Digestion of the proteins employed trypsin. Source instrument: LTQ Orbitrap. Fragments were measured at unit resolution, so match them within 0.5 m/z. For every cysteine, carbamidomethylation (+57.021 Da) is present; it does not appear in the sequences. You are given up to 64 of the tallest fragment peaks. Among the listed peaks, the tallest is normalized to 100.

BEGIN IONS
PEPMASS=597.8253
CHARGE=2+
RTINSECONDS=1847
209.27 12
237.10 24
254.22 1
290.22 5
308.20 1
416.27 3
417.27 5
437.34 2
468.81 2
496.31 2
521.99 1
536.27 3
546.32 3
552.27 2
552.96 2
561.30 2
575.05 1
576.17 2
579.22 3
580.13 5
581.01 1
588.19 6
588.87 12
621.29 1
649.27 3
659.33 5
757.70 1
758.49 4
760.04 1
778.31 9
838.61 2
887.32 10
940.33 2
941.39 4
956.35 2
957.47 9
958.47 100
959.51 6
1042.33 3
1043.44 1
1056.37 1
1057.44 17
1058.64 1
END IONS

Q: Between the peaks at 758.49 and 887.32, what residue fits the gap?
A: A gap of 128.83 fits glutamate (E), residue mass 129.04.

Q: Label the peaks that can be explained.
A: 417.27 [y3+], 546.32 [y4+], 659.33 [y5+], 758.49 [y6+], 887.32 [y7+], 958.47 [y8+], 1057.44 [y9+], 237.10 [b2+], 536.27 [b5+], 649.27 [b6+], 778.31 [b7+], 1042.33 [b9+], 940.33 [y8-H2O+], 290.22 [b3-H2O+], 209.27 [a2+], 588.87 [prec-H2O++], 959.51 [y8+ isotope], 1043.44 [b9+ isotope], 1058.64 [y9+ isotope]

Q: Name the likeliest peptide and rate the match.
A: {"HVAEVLEYTK(+6.02)": 0.99}

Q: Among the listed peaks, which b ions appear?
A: b2, b5, b6, b7 and b9.

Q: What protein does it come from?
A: Eukaryotic translation initiation factor 2 subunit 1 (Eif2s1, Q6ZWX6), residues 114 to 123.

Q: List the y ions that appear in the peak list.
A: y3, y4, y5, y6, y7, y8 and y9.